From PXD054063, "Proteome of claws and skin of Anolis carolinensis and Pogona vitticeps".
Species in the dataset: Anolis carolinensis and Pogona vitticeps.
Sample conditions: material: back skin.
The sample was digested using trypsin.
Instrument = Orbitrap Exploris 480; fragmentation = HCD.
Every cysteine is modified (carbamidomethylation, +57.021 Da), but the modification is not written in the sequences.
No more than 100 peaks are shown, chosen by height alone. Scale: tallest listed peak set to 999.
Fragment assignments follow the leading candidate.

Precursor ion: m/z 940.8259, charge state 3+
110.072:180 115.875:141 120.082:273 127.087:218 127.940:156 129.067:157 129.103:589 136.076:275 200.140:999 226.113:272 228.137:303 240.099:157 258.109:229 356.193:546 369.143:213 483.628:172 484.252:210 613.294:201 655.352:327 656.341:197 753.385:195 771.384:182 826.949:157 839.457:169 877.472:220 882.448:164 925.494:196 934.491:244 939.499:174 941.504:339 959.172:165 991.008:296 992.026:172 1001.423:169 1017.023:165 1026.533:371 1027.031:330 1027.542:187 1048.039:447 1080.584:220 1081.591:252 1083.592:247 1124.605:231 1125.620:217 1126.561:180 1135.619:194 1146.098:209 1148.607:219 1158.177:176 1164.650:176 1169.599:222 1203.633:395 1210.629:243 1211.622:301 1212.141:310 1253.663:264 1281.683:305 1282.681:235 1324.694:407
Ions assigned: {"655.352": "y(5)", "839.457": "y(7) +AI", "1124.605": "y(10) +GGK[+43.0058]", "1253.663": "y(11) +E", "1324.694": "y(12) +A", "1048.039": "y(19)++", "228.137": "b(2) +NL", "356.193": "b(3) +Q", "484.252": "b(4) +Q", "613.294": "b(5) +E", "1126.561": "b(10)", "129.103": "y(1)-H2O", "200.140": "a(2)", "240.099": "int. AEG-H2O", "258.109": "int. AEG", "110.072": "H immonium"}
Match: NLQQEIADLTEQIAEGGK[+43.0058]AIHELEK
Confidence: 35%
Next best: another sequence or form (confidence 65%)
Measured neutral mass: 2819.456 Da